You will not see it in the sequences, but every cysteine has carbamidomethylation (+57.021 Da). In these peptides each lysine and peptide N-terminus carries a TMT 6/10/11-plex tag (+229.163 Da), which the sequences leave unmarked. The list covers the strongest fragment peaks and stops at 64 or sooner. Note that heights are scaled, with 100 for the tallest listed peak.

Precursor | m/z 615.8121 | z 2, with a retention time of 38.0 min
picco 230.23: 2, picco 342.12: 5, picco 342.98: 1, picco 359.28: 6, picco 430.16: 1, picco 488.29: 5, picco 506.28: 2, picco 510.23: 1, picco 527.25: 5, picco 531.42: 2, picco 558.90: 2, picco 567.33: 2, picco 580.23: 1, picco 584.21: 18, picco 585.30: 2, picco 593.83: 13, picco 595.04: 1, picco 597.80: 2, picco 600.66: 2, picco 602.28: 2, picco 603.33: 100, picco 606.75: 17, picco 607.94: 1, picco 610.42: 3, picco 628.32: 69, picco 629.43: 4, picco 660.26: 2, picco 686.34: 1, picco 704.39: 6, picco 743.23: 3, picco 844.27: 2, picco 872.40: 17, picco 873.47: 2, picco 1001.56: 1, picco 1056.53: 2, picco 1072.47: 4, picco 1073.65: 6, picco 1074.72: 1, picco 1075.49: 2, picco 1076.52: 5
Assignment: EEDTPAPSR
Probability correct: 99%
PTMs: only the fixed ones; Error: +0.5 ppm; Cleavages seen: 4 of 8; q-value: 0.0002; Organism: Paratrimastix pyriformis; Order not fixed by the main ion series: E1-E2, P5-S8
Interpreted peaks:
* 342.12 = y3-NH3
* 488.29 = b2
* 527.25 = y5
* 603.33 = b3
* 606.75 = precursor-H2O^2
* 610.42 = y6-H2O
* 628.32 = y6
* 629.43 = y6 iso1
* 704.39 = b4
* 872.40 = y8 or b6
* 1056.53 = b8

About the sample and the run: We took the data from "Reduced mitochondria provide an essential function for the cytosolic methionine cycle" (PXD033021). The specimen is from Paratrimastix pyriformis. Experimental condition: material: cells; tmt channels: differential centrifugation subcellular fractions (LOPIT). Digestion of the proteins employed trypsin. How were the spectra acquired? On Orbitrap Fusion, using CID. Fragments were measured at unit resolution, so match them within 0.5 m/z.